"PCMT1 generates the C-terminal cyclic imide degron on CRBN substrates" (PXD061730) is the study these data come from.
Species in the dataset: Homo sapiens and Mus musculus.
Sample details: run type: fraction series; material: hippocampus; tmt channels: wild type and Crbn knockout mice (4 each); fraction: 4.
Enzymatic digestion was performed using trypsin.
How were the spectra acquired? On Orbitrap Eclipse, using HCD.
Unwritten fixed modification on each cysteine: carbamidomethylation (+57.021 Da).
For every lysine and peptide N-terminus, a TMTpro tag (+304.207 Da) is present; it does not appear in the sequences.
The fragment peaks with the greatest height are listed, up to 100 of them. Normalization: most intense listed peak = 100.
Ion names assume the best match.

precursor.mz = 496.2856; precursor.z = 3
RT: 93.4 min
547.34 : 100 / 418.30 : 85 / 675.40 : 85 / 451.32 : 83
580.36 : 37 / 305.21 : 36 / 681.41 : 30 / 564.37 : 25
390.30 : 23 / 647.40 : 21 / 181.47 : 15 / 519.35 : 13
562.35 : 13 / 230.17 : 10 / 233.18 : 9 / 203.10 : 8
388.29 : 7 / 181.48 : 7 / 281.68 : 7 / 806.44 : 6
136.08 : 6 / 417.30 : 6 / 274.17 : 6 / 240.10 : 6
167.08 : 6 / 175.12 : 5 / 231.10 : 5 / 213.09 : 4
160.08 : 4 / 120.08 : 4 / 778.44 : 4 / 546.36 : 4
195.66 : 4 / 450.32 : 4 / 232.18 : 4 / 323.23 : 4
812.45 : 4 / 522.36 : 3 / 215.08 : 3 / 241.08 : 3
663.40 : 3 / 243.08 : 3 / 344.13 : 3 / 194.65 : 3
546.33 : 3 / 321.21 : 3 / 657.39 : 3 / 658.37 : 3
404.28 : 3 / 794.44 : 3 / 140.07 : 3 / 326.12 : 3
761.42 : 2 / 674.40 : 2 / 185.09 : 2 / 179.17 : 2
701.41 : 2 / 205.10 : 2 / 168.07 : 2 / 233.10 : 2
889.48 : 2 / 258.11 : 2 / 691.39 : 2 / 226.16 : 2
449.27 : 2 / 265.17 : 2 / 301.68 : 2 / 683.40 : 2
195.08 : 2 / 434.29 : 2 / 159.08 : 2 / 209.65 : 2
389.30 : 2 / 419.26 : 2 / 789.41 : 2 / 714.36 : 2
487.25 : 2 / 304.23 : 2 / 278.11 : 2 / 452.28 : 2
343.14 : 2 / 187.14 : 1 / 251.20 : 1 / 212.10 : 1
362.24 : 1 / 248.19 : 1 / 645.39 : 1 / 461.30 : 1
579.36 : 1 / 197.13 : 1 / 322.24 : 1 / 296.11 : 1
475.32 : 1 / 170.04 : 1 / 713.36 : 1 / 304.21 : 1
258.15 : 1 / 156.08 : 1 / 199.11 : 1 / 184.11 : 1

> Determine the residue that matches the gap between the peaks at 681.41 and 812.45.
The gap comes to 131.04. The residue that fits is methionine (M), residue mass 131.04.

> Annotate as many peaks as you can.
{"451.32": "y1 +K", "226.16": "y1²⁺", "580.36": "y2 +E", "681.41": "y3 +T", "812.45": "y4 +M", "418.30": "b1 +L", "547.34": "b2 +E", "675.40": "b3 +Q", "806.44": "b4 +M", "434.29": "y1-NH3", "562.35": "y2-H2O", "281.68": "y2-H2O²⁺", "663.40": "y3-H2O", "794.44": "y4-H2O", "657.39": "b3-H2O", "658.37": "b3-NH3", "789.41": "b4-NH3", "889.48": "b5-H2O", "390.30": "a1", "519.35": "a2", "647.40": "a3", "778.44": "a4", "203.10": "internal TE-CO", "205.10": "internal MT-CO", "213.09": "internal TE-H2O", "215.08": "internal MT-H2O", "231.10": "internal TE", "233.10": "internal MT", "240.10": "internal EQ-H2O", "258.11": "internal EQ", "305.21": "intact tag"}

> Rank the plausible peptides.
LEQMTEK
ID confidence: 99%
Alternatives: n/a